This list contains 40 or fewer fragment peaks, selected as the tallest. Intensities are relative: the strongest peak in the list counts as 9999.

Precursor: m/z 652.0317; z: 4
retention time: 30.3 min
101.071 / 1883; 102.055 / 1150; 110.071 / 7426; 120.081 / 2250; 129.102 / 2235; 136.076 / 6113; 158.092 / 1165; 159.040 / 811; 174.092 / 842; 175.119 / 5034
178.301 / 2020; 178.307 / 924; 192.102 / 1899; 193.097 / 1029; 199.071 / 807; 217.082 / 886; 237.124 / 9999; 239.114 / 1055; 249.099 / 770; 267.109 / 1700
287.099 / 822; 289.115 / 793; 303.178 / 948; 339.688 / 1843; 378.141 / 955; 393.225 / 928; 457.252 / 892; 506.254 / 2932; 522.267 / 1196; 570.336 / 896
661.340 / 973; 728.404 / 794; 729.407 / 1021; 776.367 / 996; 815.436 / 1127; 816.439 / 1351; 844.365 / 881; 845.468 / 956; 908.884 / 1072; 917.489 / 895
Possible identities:
#1 TYSSNVHEESEESDAFDREFAR, probable
PTMs: none; Calculated monoisotopic mass: 2604.1001 Da; Share of listed intensity explained: 69%; Backbone bonds with an ion: 7 of 21; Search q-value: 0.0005; Organism: Scylla paramamosain; Precursor neutral mass: 2604.098 Da; Order not fixed by the main ion series: T1-H7, E9-D14, A15-D17, F20-A21
Peak identities: 175.119 [y1], 393.225 [y3], 522.267 [y4], 339.688 [y5²⁺], 506.254 [y8²⁺], 844.365 [y14²⁺], 908.884 [y15²⁺], 158.092 [y1-NH3], 661.340 [y5-NH3], 776.367 [y6-NH3], 237.124 [a2], 199.071 [internal ES-H2O], 217.082 [internal ES], 239.114 [internal HE-CO], 249.099 [internal HE-H2O], 267.109 [internal HE], 289.115 [internal SSN], 102.055 [E immonium], 110.071 [H immonium], 120.081 [F immonium], 136.076 [Y immonium]

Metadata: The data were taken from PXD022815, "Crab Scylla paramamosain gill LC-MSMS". Sample source (organism): Scylla paramamosain. Proteins were subjected to digestion with trypsin. Run on Orbitrap Fusion Lumos, fragmented with HCD.